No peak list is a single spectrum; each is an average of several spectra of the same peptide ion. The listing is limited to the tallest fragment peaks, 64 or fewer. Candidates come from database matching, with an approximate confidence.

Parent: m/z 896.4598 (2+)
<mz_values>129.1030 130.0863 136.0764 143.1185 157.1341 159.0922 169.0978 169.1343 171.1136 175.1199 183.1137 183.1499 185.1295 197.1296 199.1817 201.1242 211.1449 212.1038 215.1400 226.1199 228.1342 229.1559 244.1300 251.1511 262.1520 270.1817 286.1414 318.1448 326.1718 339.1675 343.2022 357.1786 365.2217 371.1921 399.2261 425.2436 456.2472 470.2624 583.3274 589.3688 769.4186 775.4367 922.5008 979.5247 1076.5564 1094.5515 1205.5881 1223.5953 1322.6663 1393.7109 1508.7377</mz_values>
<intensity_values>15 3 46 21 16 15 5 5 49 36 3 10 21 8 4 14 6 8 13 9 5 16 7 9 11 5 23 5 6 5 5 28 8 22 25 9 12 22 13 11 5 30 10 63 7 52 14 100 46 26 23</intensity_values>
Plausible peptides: {"VALDAVEDGFGETLLSR": "firm"}
Mods: none
Elemental formula: C78H126N20O28
Monoisotopic mass: 1790.9050 Da
Intensity explained: 71%
Source protein: Small ribosomal subunit protein bS1 (rpsA, P0AG67)
Position in protein: 70-86
Stretches of unproven order: V1-A2, G11-E12, T13-L15
Assigned peaks: 143.1185: a2, 157.1341: internal AL-CO, 171.1136: b2, 175.1199: y1, 183.1137: internal LS-H2O, 185.1295: internal AL, 197.1296: internal TL-H2O, 201.1242: internal LS, 215.1400: internal TL, 262.1520: y2, 286.1414: internal DAV, 371.1921: internal ALDA, 399.2261: b4, 470.2624: b5, 589.3688: y5, 775.4367: y7, 922.5008: y8, 979.5247: y9, 1094.5515: y10, 1205.5881: y11-H2O, 1223.5953: y11, 1322.6663: y12, 1393.7109: y13, 1508.7377: y14

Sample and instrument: The biological material was derived from Escherichia coli. The experiment used HCD for fragmentation.